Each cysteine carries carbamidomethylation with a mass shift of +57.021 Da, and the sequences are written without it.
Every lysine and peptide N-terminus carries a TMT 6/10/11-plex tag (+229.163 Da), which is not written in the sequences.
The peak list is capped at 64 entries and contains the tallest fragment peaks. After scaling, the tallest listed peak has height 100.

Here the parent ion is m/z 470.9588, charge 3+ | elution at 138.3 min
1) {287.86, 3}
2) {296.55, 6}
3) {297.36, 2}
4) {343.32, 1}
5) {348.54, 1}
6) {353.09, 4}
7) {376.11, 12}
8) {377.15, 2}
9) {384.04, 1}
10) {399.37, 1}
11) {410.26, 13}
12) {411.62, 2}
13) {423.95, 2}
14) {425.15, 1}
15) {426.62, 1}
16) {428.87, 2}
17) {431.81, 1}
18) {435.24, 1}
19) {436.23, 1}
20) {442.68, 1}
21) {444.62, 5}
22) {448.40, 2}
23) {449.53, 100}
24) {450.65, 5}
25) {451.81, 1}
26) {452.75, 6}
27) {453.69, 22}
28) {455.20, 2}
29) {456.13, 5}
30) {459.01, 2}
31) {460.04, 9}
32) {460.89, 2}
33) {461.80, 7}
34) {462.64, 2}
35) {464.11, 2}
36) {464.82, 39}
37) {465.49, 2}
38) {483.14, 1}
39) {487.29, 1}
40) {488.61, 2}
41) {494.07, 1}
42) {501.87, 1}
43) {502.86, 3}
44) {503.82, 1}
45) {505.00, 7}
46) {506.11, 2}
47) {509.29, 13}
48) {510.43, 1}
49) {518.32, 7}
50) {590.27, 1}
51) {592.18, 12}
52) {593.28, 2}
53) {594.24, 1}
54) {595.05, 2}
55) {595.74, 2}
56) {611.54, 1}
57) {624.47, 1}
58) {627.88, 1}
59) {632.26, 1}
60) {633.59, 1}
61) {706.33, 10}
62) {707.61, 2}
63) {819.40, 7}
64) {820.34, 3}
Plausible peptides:
1) LSYLLSEK | 70%
2) ISYLLTDK | 15%
Marked peaks, taking the likeliest candidate:
464.82: precursor-18^3
453.69: b6^2
410.26: b5^2
509.29: b7-18^2
592.18: y3
376.11: y1
706.33: b4
518.32: b7^2
819.40: b5
296.55: y3^2
444.62: b6-18^2
353.09: y4^2
820.34: b5 13C
377.15: y1 13C

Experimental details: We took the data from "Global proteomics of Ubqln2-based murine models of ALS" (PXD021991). Organisms in this study: Homo sapiens and Mus musculus. Sample details: material: hippocampus; tmt channels: Ubqln2 knockout and wild type littermates mixed; method: TMT10-plex SPS-MS3, Orbitrap Fusion; fraction: 9. Digestion was done with trypsin. Fragmentation was carried out by CID. The fragment scans are low resolution (about ±0.5 m/z).